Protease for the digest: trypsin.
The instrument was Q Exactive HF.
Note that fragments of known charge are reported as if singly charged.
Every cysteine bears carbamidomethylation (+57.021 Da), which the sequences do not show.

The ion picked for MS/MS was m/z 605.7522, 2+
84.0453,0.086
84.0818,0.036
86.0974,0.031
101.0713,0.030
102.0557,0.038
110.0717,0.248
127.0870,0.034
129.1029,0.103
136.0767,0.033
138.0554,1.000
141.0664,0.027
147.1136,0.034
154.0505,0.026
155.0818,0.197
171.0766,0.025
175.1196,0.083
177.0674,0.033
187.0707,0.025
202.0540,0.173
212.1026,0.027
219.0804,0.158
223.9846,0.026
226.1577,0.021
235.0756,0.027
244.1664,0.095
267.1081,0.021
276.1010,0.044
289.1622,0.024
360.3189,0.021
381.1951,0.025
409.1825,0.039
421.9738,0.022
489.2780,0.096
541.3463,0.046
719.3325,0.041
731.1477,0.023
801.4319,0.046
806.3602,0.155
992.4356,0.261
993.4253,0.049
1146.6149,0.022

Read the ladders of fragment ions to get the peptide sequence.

For precursor m/z 605.7522 and charge 2+: neutral mass 1209.490 Da.

y series read C-terminus first; origin at water plus a proton (19.018):
y1 175.1196: +156.1018 = R
y2 289.1622: +114.0426 = N
y4 489.2780: +200.1158 = a gap that could be L/I + S, or T + V
y6 719.3325: +230.0545 = tentatively D + D
y7 806.3602: +87.0277 = S
y(n) 992.4356: +186.0754 = a gap that could be W, or A + D, or E + G
Subtract the last y ion from the whole peptide (MH+): 218.06 = a gap that could be A + M(+15.99), or M + S

Beginning at a proton (1.007), read the b ions from the N-terminus:
b2 219.0804: +218.0731 = a gap that could be A + M(+15.99), or M + S
b3 276.1010: +57.0206 = G

The complement of y 806.3602 lies 129.04 from b 276.1010: E

These singly charged ions give only part of the sequence: <218.0731>GES<230.0545><200.1158>NR.

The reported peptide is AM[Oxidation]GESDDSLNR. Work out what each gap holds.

AM[Oxidation] accounts for the 218.0731 gap (calc. 218.073).
DD accounts for the 230.0545 gap (calc. 230.054).
SL accounts for the 200.1158 gap (calc. 200.116).
Its calculated mass is 1209.493 Da, and the precursor gives 1209.490.

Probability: 99%
Peak identities:
y1	175.1196
y2	289.1622
y4	489.2780
y6	719.3325
y7	806.3602
y9	992.4356
b2	219.0804
b3	276.1010
b2-CH4SO	155.0818
b3-CH4SO	212.1026
imm E-H2O	84.0453
imm L/I	86.0974
imm E	102.0557